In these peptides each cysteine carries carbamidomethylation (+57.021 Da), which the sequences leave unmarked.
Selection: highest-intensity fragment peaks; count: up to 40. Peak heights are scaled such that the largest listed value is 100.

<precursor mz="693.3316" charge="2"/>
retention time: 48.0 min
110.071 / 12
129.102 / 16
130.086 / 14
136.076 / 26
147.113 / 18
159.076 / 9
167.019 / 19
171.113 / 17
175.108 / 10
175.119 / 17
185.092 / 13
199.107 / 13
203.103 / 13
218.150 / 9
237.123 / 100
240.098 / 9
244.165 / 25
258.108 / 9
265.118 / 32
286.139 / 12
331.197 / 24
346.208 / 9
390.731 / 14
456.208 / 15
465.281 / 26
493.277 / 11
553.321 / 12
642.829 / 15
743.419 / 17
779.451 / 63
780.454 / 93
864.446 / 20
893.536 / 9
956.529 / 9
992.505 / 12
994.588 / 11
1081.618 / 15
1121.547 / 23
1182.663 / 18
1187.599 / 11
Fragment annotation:
| m/z | ion |
|---|---|
| 147.11 | y1 |
| 244.17 | y2 |
| 331.20 | y3 |
| 864.45 | y7 |
| 992.51 | y8 |
| 1121.55 | y9 |
| 265.12 | b2 |
| 129.10 | y1-H2O |
| 130.09 | y1-NH3 |
| 237.12 | a2 |
| 136.08 | Y immonium |
Ranking:
#1 TYEQYQELSPK [0.99]
Formula: C62H92N14O22; Monoisotopic mass: 1384.6511 Da; Precursor mass error: -1.7 ppm; Backbone bonds with an ion: 6 of 10; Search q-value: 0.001; Protein: Argininosuccinate lyase (A0A0F7SMB7); Protein positions: 411-421; Species: Phaffia rhodozyma; Observed mass: 1384.649 Da; Termini: one end was not made by the enzyme

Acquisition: Sample organism: Phaffia rhodozyma. Sample conditions: strain: CBS 6938; material: cells; time: 12 h culture; extract: K-ε-GG ubiquitin remnant peptide enrichment. enzyme=trypsin. Instrument used: Q Exactive HF-X. Fragmentation used: HCD.